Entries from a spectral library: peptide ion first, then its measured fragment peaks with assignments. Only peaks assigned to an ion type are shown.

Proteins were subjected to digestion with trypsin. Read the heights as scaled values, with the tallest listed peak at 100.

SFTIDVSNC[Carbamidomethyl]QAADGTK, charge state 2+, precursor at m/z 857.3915
120.08 23 Imm-F
129.10 11 y1-H2O
130.09 9 y1-NH3
147.11 16 y1
159.08 2 int. GT
169.10 3 int. VS-H2O
187.11 6 int. VS
187.14 41 int. TI-CO
197.13 5 int. TI-H2O
200.10 3 int. QA
202.08 3 int. SN
207.11 88 a2
215.14 23 int. TI
235.11 76 b2
248.16 3 y2
249.13 5 int. FT
305.18 40 y3
318.14 100 b3-H2O
330.16 33 int. TID
336.15 65 b3
420.21 22 y4
431.23 9 b4-H2O
491.25 36 y5
562.28 26 y6
850.37 29 y8
964.41 5 y9
1051.45 79 y10
1150.51 7 y11
1265.53 29 y12
Reliability: 99%

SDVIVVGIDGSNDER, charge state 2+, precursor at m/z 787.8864
175.12 44 y1
302.13 100 b3
304.16 35 y2
415.22 31 b4
514.29 8 b5
677.28 58 y6
792.31 17 y7
962.42 32 y9
1061.48 19 y10
1160.56 14 y11
Reliability: 99%

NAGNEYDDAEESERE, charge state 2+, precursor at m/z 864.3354
158.09 75 a2
186.09 65 b2
226.08 13 b3-NH3
304.16 33 y2
340.13 13 b4-NH3
433.21 14 y3
520.24 60 y4
778.32 19 y6
849.36 98 y7
964.39 58 y8
1079.42 97 y9
1242.47 100 y10
Reliability: 99%